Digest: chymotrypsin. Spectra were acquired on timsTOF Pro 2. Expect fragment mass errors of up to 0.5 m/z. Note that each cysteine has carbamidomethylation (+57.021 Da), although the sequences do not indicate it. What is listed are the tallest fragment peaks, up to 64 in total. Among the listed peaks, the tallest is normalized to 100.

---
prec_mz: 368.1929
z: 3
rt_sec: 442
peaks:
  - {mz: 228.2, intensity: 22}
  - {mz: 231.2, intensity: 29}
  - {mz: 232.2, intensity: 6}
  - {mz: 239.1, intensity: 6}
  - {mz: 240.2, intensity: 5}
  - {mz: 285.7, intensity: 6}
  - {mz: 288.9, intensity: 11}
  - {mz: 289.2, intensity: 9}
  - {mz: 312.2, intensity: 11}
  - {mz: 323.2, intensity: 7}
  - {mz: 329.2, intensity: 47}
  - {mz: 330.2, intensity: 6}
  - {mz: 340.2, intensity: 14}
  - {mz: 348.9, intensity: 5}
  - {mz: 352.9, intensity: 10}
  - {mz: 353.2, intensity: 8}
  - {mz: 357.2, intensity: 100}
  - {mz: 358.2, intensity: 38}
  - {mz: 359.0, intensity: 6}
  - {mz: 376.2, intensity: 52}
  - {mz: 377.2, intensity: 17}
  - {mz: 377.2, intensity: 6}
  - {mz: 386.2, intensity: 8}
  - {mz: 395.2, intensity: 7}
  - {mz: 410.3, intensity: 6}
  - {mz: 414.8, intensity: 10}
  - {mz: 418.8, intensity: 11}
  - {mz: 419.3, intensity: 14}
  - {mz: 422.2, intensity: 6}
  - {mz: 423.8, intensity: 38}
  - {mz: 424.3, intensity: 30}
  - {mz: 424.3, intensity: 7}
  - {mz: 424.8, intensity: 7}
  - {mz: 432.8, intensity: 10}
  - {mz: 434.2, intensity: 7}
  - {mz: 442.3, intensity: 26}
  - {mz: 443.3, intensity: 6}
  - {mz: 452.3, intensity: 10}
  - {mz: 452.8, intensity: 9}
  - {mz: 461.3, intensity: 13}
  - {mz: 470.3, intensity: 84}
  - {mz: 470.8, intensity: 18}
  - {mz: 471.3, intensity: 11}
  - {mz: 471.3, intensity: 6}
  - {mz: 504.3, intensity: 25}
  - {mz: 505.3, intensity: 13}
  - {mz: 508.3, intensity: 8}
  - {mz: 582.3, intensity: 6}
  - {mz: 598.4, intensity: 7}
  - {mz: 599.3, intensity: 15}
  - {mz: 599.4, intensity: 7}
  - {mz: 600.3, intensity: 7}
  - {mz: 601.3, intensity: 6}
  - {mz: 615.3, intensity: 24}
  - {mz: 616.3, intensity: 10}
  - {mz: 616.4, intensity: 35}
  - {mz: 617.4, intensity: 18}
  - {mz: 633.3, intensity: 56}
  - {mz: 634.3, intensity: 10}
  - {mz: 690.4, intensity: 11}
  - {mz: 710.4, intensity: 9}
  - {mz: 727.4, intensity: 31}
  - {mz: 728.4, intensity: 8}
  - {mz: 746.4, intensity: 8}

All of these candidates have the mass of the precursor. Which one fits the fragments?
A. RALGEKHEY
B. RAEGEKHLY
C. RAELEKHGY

Answer: C
Compare the matched b and y ions: 4 for A, 4 for B and 12 for C.

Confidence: high, 99%
Identified fragments: 228.2 b2, 239.1 y2, 329.2 a3, 340.2 b3-NH3, 357.2 b3, 376.2 y3, 377.2 y3 M+1, 423.8 b7-H2O++, 432.8 b7++, 452.3 b4-H2O or b8-H2O++, 461.3 b8++, 470.3 b4, 504.3 y4, 582.3 b5-NH3, 599.3 b5, 633.3 y5, 634.3 y5 M+1, 727.4 b6, 728.4 b6 M+1, 746.4 y6